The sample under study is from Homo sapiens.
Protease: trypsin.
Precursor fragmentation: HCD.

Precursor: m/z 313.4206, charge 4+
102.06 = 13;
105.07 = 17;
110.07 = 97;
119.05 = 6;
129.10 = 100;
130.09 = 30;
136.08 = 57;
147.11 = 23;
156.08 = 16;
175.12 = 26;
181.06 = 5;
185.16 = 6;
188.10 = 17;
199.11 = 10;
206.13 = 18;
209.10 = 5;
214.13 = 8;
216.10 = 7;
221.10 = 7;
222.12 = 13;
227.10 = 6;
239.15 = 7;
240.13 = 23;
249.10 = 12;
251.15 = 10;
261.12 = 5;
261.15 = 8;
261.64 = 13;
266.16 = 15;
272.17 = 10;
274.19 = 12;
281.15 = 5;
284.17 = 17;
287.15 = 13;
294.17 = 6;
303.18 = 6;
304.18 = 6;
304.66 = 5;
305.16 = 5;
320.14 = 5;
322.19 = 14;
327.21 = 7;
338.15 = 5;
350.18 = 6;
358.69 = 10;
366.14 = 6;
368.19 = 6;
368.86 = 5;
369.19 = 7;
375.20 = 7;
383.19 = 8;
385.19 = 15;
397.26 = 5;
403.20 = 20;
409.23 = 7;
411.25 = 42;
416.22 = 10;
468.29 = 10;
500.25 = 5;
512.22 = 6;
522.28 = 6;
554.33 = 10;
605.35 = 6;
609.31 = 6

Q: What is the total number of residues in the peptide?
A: 10 residues in total.

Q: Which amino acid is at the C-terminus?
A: K, that is, lysine.

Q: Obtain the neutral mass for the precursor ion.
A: 1249.653 Da [(m/z − 1.00728) × 4].

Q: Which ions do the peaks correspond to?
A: {"y1 +K": 147.11, "y2 +H": 284.17, "y3 +I": 397.26, "y4 +A": 468.29, "y5 +H": 605.35, "y5++": 303.18, "y7++ +PE": 416.22, "y1-H2O": 129.10, "y1-NH3": 130.09, "y2-H2O": 266.16, "y6-H2O++": 358.69, "b2-H2O": 239.15, "b2-NH3": 240.13, "b3-NH3": 403.20, "b4-NH3": 500.25, "b6-H2O++": 383.19, "internal EHA-H2O": 320.14, "internal HAI": 322.19, "internal EHA": 338.15, "E immonium": 102.06, "H immonium": 110.07, "Y immonium": 136.08}

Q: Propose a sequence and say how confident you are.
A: QKYPEHAIHK (99%)

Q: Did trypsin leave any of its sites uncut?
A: The peptide has 1, after K2.

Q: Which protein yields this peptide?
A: DNA replication licensing factor MCM5 (MCM5, P33992), residues 701 to 710.